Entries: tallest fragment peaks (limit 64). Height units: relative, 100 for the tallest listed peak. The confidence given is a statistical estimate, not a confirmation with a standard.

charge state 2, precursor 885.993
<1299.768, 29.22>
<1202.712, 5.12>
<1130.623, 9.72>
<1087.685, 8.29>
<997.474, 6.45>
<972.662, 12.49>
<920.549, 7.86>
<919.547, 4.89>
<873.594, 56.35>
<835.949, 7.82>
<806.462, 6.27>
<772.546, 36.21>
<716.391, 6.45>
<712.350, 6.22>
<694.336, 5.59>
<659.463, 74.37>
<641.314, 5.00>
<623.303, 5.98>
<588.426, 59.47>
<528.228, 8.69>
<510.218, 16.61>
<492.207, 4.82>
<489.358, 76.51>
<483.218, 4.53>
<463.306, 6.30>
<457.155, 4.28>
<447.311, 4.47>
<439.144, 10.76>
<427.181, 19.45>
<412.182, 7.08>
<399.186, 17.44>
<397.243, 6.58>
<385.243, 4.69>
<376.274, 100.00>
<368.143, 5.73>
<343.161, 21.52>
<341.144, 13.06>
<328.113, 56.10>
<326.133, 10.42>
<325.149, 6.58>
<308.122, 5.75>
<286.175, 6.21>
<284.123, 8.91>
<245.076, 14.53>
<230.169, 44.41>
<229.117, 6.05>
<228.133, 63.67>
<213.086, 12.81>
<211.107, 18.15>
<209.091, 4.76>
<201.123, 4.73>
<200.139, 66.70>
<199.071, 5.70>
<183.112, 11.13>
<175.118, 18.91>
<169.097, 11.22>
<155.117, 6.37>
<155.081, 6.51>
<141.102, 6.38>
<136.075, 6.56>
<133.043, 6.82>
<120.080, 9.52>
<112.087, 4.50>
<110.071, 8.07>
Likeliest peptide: NLDEPDDVTLAVIK[TMT6plex], probability 0.99
Calculated mass: 1769.9614 Da | Cleavages seen: 12 of 13 | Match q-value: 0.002 | Neutral mass: 1769.971 Da
Ion assignments:
376.27: y1 +K[TMT6plex]
489.36: y2 +I
588.43: y3 +V
659.46: y4 +A
772.55: y5 +L
873.59: y6 +T
972.66: y7 +V
1087.69: y8 +D
1202.71: y9 +D
1299.77: y10 +P
228.13: b2 +NL
343.16: b3 +D
211.11: b2-17
325.15: b3-18
326.13: b3-17
200.14: a2
183.11: internal VT-18
201.12: internal VT
213.09: internal PD
229.12: internal LD
245.08: internal DE
286.18: internal TLA
328.11: internal PDD
385.24: internal VTLA
427.18: internal PDDV
457.16: internal DEPD
528.23: internal PDDVT
641.31: internal PDDVTL
230.17: whole tag

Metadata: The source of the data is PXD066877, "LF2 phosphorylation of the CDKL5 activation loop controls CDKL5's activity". This one is from Chlamydomonas reinhardtii. Recorded for this sample: method: TMT 6-plex, Q Exactive Plus. The peptides result from digestion with trypsin. Fragmentation method: HCD.